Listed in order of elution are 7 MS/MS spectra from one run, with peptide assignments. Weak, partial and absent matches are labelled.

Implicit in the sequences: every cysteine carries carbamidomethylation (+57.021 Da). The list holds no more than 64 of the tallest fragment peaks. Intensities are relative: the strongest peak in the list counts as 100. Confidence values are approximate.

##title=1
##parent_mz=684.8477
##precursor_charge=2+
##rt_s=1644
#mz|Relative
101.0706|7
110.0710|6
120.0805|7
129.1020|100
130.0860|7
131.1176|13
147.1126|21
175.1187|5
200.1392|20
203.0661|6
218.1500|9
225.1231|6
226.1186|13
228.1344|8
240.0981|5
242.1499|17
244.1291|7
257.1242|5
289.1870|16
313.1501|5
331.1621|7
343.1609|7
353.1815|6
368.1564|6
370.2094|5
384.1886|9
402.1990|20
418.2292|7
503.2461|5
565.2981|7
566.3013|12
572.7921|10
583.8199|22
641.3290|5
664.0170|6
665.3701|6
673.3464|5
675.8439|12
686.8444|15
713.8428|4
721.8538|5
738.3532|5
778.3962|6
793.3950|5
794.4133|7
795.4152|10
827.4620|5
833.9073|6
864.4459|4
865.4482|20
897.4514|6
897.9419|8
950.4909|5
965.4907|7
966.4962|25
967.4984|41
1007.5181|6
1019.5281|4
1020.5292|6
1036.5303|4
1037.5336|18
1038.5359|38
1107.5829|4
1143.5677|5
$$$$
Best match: no confident match
Several fragments fit a peptide of similar m/z: SDKATAEVFEAAK, 2+, precursor 683.84. Ions: y1 147.1126, b2 203.0661, y2 218.1500, y3 289.1870, b3 331.1621, b4 402.1990, y4 418.2292, b5 503.2461, y5 565.2981, y8 864.4459, y9 965.4907, y10 1036.5303

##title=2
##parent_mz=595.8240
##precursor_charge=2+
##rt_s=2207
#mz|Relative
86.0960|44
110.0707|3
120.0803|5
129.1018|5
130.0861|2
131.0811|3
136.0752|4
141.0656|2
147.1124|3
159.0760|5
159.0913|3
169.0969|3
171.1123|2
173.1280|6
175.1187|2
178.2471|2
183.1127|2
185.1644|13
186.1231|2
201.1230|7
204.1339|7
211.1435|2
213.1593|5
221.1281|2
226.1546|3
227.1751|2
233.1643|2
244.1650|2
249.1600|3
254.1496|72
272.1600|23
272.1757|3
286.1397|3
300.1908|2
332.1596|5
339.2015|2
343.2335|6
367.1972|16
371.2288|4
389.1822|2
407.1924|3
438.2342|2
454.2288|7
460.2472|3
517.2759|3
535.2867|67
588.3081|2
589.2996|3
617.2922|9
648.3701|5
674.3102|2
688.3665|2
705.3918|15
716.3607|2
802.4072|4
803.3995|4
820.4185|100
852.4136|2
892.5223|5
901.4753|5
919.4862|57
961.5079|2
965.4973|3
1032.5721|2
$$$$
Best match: no peptide assigned

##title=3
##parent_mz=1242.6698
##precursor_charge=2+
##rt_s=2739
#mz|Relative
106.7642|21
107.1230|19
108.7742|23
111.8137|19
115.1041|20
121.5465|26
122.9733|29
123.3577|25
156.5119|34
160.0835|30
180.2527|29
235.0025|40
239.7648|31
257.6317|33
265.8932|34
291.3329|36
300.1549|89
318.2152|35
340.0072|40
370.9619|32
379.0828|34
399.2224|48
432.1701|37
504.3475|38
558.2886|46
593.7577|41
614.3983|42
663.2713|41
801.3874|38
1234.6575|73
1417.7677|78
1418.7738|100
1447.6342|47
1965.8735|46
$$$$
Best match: EGIVINSPEKPVEGGFSLNGLTVK - tentative, 60%
Labelled peaks:
300.1549,b3
399.2224,b4
1417.7677,y14
1418.7738,y14 isotope

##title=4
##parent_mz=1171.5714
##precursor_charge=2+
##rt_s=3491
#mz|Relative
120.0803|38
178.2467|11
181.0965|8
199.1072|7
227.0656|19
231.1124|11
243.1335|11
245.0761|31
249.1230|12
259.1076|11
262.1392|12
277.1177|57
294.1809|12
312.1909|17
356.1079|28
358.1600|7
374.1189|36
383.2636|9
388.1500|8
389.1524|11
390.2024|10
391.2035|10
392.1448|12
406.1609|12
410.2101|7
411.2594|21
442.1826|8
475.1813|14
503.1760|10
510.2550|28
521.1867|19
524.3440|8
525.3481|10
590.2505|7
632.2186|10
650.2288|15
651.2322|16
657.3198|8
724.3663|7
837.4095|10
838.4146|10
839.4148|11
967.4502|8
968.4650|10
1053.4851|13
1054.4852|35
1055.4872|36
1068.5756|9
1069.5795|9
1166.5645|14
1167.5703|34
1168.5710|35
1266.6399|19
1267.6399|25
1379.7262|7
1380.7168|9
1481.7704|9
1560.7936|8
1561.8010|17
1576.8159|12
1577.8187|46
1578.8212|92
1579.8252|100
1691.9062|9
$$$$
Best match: unassigned
Several fragments fit a peptide of similar m/z: EDEFELPTLVLSENNVTFDK, 2+, precursor 1170.06. Ions: b2 245.0761, y2 262.1392, b3 374.1189, y4 510.2550, b4 521.1867, b5 650.2288, y7 837.4095, y9 1053.4851, y10 1166.5645, y14 1576.8159

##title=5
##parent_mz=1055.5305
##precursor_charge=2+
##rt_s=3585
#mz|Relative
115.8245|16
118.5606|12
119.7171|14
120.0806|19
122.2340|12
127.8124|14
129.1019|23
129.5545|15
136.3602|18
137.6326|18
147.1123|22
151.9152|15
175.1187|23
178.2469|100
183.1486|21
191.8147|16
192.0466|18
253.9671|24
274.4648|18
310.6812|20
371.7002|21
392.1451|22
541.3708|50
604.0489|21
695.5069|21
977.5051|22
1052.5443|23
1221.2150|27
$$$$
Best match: none found

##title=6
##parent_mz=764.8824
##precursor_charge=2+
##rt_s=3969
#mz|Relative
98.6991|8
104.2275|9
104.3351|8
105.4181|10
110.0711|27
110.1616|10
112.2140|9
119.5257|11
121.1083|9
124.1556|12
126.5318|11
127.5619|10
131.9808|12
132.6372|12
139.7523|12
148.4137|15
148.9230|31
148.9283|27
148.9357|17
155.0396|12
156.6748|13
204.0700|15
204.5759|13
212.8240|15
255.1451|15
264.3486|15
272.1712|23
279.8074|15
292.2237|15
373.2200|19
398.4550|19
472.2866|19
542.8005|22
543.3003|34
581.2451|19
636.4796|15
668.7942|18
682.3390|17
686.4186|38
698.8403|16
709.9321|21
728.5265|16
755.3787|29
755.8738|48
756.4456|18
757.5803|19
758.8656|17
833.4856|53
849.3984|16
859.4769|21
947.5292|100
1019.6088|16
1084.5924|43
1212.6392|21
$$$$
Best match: no confident match

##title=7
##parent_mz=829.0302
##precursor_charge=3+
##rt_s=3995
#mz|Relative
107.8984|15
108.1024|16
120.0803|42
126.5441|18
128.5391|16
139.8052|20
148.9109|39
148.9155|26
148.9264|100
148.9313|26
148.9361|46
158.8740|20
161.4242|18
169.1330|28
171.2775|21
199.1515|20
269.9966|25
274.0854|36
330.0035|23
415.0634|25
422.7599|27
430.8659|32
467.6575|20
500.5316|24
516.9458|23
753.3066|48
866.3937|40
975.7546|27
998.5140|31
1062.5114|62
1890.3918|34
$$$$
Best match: ENYTFVM[+15.9949]AEYEQQNMPYRR - speculative, 35%; else ENYTFVMAEYEQQNM[+15.9949]PYRR - speculative, 20%
Positional isomers that this scan does not fully resolve.
Labelled peaks for the first candidate:
120.0803,F immonium
866.3937,y13++

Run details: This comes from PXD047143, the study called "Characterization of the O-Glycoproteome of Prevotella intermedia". The sample material stems from Prevotella intermedia ATCC 25611 = DSM 20706. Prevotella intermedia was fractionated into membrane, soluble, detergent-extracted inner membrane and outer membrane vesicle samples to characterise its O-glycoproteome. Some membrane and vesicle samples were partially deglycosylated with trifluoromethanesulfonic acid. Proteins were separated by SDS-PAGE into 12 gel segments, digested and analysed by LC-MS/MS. The proteins were cleaved with trypsin. For these measurements the instrument was Orbitrap Fusion Lumos.